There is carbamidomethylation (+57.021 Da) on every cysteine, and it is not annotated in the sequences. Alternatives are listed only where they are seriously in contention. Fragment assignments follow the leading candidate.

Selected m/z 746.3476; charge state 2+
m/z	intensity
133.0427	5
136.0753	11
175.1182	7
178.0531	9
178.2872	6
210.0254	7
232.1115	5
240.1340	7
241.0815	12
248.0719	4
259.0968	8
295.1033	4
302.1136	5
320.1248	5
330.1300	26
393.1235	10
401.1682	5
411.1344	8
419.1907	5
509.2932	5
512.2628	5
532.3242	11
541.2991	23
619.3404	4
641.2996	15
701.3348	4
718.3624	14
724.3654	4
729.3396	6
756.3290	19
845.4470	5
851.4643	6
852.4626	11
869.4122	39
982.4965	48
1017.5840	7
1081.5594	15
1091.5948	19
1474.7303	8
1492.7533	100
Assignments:
ion	m/z
immonium C(cam)	133.04
immonium Y	136.08
y1	175.12
b3-H2O	393.12
b3	411.13
y4	512.26
y5	641.30
b6-H2O	718.36
y6	756.33
y7	869.41
y8	982.50
y9	1081.56
Best candidate: YSCVILDEAHER
Match confidence: high
Mods: only the fixed ones; Intensity explained: 38%; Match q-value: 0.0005; Species: Mus musculus; Observed mass: 1490.681 Da; Order not shown by the fragments: Y1-C3, A9-E11

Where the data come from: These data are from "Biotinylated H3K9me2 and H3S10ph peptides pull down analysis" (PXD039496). Sample source (organism): Mus musculus. The sample: strain: EGFP-SSC cell line; material: spermatogonial stem cell lysate; treatment: H3S10ph peptide bait; time: 48 h differentiation co-culture; extract: biotin-streptavidin peptide pull-down, on-bead digest. Enzyme: trypsin. Analysis was carried out on Orbitrap Fusion Lumos. Note that fragments of known charge are reported as if singly charged.